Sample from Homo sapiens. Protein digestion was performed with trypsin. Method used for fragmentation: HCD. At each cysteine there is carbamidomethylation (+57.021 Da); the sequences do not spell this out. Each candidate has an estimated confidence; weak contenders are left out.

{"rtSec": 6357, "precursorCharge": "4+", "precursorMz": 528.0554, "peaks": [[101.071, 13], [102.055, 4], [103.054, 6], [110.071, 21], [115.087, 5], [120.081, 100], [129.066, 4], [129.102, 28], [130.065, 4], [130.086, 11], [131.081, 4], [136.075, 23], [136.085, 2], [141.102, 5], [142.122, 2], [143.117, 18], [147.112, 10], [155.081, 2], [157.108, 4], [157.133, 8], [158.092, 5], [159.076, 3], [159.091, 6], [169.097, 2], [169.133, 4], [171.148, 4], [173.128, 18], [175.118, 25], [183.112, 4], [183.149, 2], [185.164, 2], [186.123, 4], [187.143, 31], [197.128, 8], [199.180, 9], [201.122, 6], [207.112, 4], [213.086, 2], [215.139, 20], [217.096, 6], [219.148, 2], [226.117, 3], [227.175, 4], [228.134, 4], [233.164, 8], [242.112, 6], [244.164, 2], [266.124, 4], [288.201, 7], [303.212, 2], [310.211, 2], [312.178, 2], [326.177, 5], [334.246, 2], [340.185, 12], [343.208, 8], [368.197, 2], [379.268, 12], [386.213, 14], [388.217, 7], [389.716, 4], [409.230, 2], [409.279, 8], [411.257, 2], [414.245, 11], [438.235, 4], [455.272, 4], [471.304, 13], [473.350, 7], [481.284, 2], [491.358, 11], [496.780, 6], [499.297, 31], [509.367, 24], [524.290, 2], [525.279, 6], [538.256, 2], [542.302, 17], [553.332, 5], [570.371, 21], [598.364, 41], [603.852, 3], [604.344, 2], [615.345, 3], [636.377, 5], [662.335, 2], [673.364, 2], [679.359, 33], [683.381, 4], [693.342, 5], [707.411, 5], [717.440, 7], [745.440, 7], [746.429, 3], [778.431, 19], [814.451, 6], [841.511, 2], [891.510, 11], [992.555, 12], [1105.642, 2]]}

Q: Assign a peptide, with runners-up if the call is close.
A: RQTLVFSATLTLVHQAPAR (confidence 0.99)

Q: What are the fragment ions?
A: 175.118 y1, 343.208 y3, 414.245 y4, 542.302 y5, 679.359 y6, 340.185 y6++, 778.431 y7, 389.716 y7++, 891.510 y8, 992.555 y9, 496.780 y9++, 1105.642 y10, 553.332 y10++, 603.852 y11++, 386.213 b3, 499.297 b4, 598.364 b5, 745.440 b6, 157.108 y1-H2O, 158.092 y1-NH3, 326.177 y3-NH3, 525.279 y5-NH3, 662.335 y6-NH3, 368.197 b3-H2O, 481.284 b4-H2O, 814.451 b7-H2O, 707.411 b13-NH3++, 471.304 a4, 570.371 a5, 717.440 a6, 131.081 int(SA-CO), 141.102 int(AP-CO), 159.076 int(SA), 169.097 int(AP), 187.143 int(TL-CO), 197.128 int(TL-H2O), 215.139 int(TL), 266.124 int(HQ), 101.071 Q immonium, 110.071 H immonium, 120.081 F immonium

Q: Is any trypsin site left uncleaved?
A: The missed-cleavage count is 1, with no cut after R1.